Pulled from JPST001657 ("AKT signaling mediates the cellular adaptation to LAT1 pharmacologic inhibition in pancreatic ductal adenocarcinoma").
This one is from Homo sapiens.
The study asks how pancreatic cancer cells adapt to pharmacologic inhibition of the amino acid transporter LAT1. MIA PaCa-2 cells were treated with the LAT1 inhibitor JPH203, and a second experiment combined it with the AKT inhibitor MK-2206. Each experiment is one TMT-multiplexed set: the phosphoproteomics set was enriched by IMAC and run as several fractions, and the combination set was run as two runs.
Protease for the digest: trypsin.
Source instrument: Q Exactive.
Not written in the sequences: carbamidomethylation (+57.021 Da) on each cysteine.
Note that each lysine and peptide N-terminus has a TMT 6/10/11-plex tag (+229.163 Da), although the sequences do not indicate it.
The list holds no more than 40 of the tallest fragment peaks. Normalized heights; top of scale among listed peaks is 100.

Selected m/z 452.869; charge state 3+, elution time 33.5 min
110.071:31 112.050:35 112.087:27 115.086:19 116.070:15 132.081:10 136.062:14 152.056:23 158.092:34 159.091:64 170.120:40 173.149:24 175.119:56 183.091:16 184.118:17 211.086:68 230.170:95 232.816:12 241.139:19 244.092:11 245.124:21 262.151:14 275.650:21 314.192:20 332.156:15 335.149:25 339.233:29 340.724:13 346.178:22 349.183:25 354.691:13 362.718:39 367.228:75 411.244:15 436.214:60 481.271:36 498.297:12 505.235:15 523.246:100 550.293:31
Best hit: HNS[Phospho]WSSSSR 0.98
Mods: phosphorylation on S3; Elemental formula: C50[13C]4H83N17[15N]O21P; Calculated monoisotopic mass: 1355.5822 Da; Matched intensity: 64%; Bond coverage: 7 of 8; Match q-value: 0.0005; Observed mass: 1355.585 Da; Residues the ladder does not order: S3-W4
Fragment ions: y(5)+ at 523.246, tag ion at 230.170, b(1)+ at 367.228, imm W at 159.091, y(4)+ at 436.214, y(1)+ at 175.119, b(2)+ at 481.271, y(1)-NH3+ at 158.092, b(3)-H3PO4+ at 550.293, imm H at 110.071, a(1)+ at 339.233, imm R-NH3 at 112.087, y(3)+ at 349.183, b(3)-H3PO4++ at 275.650, y(2)-NH3+ at 245.124, b(2)++ at 241.139, b(1)++ at 184.118, y(3)-NH3+ at 332.156, y(5)-H2O+ at 505.235, y(2)+ at 262.151